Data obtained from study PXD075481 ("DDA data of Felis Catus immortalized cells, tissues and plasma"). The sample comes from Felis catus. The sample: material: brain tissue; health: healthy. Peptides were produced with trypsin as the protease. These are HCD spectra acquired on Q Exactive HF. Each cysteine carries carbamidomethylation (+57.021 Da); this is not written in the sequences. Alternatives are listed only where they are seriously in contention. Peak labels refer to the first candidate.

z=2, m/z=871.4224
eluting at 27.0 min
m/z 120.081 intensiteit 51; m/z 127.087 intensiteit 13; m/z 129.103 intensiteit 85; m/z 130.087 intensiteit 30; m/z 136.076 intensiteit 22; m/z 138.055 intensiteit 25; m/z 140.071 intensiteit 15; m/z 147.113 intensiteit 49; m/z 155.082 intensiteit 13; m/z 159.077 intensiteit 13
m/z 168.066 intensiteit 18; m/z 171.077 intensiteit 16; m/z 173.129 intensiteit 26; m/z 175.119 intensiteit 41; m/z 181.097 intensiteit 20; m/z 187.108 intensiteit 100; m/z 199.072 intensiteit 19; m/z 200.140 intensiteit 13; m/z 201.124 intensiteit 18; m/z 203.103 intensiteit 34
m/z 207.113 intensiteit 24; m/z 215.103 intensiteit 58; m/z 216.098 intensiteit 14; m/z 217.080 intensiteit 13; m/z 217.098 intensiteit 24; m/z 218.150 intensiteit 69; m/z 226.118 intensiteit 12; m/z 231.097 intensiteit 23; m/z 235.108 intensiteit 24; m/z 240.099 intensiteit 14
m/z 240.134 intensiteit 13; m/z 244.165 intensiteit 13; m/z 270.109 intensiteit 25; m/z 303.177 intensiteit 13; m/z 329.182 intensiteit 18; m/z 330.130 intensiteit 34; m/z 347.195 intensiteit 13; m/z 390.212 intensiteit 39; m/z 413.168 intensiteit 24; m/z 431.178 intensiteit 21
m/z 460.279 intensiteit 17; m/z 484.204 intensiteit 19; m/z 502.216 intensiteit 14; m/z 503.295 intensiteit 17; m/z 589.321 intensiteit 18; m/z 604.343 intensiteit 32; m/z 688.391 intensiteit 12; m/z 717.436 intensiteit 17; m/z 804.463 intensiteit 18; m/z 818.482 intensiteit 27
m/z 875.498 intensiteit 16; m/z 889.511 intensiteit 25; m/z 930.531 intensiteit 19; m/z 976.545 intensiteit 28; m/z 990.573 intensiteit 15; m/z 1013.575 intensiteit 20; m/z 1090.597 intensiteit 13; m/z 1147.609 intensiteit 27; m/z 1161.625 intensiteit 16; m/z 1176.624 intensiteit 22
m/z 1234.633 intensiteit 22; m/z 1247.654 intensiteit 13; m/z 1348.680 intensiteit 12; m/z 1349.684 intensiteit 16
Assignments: y1 +K 147.113 | y2 +A 218.150 | y3 +E 347.195 | y4 +L 460.279 | y5 +E 589.321 | y6 +V 688.391 | y8 +NK 930.531 | b2 +DV 215.103 | b3 +D 330.130 | b4 +T 431.178 | b5 +A 502.216 | y1-18 129.103 | y1-17 130.087 | y2-18 200.140 | y2-17 201.124 | y3-18 329.182 | y10-64 1176.624 | b4-18 413.168 | b5-18 484.204 | a2 187.108 | Y immonium 136.076
Candidates:
1) DVDTAYM[Oxidation]NKVELEAK (99%)
Mods: oxidation on M7; Formula: C74H120N18O28S; Explained intensity: 43%; Cleavages seen: 11 of 14; Organism: Felis catus; Order taken from the database: D1-V2, Y6-M7, N8-K9
Probable second peptide in the scan: FSGTNSGNTATLSISGAR [z=2] - y1 175.119 | b2 235.108 | y3 303.177 | y4 390.212 | y5 503.295 | y8 804.463 | y9 875.498 | y10 976.545 | y12 1147.609 | y14 1348.680